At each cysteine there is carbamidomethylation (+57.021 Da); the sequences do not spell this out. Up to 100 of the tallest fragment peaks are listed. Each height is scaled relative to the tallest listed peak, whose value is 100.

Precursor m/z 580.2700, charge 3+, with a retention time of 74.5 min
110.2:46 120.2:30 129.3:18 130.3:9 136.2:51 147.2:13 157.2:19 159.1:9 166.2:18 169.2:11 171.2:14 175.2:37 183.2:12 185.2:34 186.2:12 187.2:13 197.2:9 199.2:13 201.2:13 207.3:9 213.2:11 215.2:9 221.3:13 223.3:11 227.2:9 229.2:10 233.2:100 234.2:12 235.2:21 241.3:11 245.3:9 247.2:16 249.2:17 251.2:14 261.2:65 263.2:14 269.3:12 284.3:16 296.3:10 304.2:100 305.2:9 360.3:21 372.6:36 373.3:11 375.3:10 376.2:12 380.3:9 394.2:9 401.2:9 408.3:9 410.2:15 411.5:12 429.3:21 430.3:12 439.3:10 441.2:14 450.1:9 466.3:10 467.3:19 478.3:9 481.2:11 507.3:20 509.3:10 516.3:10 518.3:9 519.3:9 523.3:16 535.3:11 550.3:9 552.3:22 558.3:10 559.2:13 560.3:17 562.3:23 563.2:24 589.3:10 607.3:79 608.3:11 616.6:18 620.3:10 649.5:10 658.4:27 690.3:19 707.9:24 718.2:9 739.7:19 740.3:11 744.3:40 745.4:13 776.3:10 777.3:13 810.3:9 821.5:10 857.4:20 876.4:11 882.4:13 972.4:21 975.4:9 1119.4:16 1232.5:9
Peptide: PYVM[+15.9949]LFDLHGMDER
ID confidence: 99%
Chemical formula: C77H115N19O23S2 | Monoisotopic mass: 1737.7855 Da | Precursor mass error: +1.6 ppm | Intensity explained: 46% | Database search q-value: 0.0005 | Residues the ladder does not order: M11-D12
Peaks accounted for: {"y2": 304.2, "a2": 233.2, "y5": 607.3, "b2": 261.2, "Y immonium": 136.2, "H immonium": 110.2, "y6": 744.3, "y1": 175.2, "y6(2+)": 372.6, "F immonium": 120.2, "y7(2+)": 429.3, "b3": 360.3, "y8": 972.4, "b4": 507.3, "y7": 857.4, "y11(2+)": 690.3, "y1-18": 157.2, "y9(2+)": 560.3, "b7": 882.4, "y6 13C": 745.4, "y5 13C": 608.3, "y13(2+)": 821.5, "b5": 620.3, "y5-18": 589.3, "y3-18": 401.2, "y4": 550.3}

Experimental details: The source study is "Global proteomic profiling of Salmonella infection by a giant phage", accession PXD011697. The sample under study is from Salmonella phage SPN3US. Experimental condition: material: cells; medium: M9CA medium with glucose. The peptides come from proteins digested with trypsin. Recorded on Orbitrap Fusion Lumos. Fragment masses are of low resolution, good to about 0.5 m/z.